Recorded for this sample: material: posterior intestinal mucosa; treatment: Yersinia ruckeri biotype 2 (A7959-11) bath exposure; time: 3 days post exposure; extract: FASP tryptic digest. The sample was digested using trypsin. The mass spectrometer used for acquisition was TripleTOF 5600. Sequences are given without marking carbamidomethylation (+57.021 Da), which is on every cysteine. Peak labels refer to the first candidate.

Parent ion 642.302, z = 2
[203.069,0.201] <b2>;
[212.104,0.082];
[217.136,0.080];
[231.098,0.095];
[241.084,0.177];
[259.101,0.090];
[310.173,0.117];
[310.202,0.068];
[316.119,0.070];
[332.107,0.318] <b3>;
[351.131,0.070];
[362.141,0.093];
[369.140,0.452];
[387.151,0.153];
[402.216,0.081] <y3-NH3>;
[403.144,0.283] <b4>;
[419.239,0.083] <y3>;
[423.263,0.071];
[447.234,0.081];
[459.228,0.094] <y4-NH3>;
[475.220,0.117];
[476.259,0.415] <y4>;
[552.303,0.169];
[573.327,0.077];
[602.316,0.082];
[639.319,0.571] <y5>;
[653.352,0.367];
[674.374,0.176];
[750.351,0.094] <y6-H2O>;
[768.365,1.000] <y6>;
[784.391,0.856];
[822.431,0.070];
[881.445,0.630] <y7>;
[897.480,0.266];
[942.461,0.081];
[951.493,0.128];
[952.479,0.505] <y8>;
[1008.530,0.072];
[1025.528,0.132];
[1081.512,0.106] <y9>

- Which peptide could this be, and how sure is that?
  SDEAIEYGPFR, high, 99%

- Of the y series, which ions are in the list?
  y3, y4, y5, y6, y7, y8 and y9.

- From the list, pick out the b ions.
  b2, b3 and b4.

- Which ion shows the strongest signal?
  You are looking at y6 at m/z 768.365, which corresponds to the last 6 residues (EYGPFR), charge 1+.

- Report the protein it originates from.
  Dolichyl-diphosphooligosaccharide--protein glycosyltransferase subunit 1 (LOC110527949, A0A060W2P7), residues 189 to 199; the same sequence is also encoded elsewhere (other genes: 1).